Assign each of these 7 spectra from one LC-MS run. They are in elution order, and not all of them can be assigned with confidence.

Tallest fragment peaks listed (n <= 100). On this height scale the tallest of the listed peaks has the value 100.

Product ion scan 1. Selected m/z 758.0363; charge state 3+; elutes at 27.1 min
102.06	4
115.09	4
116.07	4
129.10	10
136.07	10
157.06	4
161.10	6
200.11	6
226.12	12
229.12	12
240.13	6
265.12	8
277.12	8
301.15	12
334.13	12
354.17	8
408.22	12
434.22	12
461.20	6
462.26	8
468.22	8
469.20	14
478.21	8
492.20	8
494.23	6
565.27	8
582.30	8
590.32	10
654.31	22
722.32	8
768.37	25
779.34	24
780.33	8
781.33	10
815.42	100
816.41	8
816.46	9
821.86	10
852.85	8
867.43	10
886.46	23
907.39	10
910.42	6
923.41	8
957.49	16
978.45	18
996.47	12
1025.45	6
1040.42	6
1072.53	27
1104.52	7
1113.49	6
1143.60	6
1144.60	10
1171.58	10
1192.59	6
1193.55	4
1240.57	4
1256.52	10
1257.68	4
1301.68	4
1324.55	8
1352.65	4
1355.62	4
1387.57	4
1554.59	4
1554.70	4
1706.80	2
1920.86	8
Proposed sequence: none found

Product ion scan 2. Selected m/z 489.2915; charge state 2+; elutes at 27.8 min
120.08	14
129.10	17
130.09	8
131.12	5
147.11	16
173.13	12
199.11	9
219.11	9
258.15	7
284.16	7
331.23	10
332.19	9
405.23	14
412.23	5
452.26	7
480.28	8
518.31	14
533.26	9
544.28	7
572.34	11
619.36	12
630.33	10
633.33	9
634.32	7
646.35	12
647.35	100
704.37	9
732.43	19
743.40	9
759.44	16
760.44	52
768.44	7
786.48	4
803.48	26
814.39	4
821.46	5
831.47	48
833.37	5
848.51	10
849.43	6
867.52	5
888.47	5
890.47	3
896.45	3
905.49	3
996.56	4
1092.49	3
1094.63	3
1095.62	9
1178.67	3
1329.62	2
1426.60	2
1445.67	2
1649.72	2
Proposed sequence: RFTIELAK
Assignment confidence: 0.90
Peak assignments: 647.35 is b5; 760.44 is b6; 831.47 is b7; 803.48 is y7-H2O; 129.10 is y1-H2O; 147.11 is y1; 518.31 is b4; 120.08 is imm. F; 405.23 is b3; 331.23 is y3; 630.33 is b5-NH3; 743.40 is b6-NH3; 130.09 is y1-NH3; 480.28 is p-H2O 2+; 821.46 is y7

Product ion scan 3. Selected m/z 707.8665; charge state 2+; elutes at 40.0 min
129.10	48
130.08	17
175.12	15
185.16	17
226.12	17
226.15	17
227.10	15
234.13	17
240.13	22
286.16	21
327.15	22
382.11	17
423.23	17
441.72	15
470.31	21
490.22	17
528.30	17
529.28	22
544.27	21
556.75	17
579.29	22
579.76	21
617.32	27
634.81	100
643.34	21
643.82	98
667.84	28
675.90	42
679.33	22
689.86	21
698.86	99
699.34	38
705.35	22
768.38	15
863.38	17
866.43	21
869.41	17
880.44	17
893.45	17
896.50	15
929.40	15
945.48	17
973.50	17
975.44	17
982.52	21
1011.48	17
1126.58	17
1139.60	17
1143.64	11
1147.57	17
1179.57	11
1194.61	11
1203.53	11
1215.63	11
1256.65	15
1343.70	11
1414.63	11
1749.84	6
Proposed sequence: not identified

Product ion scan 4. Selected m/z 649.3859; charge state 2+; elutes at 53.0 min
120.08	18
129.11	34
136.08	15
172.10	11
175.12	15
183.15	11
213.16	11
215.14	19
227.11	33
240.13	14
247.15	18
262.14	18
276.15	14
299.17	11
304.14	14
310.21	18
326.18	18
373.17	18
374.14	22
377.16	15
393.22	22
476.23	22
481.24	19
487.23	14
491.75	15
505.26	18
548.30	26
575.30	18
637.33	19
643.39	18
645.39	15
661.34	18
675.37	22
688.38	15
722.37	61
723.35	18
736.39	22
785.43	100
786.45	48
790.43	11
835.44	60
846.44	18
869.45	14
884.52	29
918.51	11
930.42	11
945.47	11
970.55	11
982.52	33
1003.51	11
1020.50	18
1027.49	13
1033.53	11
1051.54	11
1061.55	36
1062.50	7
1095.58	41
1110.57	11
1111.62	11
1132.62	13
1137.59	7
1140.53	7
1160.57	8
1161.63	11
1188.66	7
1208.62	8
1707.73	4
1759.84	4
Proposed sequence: unidentified

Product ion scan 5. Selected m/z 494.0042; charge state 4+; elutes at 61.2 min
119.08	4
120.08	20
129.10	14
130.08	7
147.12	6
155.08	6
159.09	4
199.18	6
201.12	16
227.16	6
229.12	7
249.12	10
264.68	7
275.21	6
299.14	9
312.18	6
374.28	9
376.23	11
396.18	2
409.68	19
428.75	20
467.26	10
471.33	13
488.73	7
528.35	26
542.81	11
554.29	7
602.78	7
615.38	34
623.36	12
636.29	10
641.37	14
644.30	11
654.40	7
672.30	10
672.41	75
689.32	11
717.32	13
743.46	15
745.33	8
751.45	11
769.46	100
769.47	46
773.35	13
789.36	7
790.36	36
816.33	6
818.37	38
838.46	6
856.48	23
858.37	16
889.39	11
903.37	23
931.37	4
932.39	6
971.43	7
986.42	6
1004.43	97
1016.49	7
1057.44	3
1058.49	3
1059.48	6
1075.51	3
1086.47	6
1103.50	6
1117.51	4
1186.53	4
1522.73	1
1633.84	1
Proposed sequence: unknown

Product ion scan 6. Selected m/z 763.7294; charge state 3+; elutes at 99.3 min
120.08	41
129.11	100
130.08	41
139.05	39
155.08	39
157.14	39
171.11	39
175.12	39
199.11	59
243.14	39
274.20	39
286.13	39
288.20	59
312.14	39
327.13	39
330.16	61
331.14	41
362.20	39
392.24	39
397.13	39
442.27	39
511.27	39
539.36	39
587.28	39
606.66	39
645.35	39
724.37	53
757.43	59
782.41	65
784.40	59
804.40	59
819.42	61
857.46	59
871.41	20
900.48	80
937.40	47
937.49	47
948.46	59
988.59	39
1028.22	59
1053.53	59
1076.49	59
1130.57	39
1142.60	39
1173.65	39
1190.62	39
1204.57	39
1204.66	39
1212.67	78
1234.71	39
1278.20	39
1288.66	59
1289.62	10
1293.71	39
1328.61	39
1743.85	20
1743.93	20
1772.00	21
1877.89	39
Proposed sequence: none found

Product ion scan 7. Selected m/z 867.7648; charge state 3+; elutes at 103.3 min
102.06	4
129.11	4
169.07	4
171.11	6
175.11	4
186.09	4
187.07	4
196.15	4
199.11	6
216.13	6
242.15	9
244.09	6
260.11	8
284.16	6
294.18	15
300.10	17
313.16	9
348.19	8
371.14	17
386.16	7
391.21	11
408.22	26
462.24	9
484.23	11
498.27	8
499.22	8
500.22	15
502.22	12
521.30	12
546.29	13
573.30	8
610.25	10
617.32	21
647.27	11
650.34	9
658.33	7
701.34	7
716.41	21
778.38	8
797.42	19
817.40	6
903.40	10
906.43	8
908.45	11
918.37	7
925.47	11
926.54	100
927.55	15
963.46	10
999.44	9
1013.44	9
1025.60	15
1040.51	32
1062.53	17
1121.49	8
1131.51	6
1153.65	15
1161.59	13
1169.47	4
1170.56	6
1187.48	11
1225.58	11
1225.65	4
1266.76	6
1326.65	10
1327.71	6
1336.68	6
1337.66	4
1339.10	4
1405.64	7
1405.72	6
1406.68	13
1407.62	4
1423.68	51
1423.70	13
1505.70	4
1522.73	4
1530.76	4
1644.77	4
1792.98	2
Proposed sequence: unassigned

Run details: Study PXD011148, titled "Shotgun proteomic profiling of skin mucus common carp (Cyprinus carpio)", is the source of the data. The sample analysed here came from Cyprinus carpio. Digest: trypsin. The data come from TripleTOF 5600.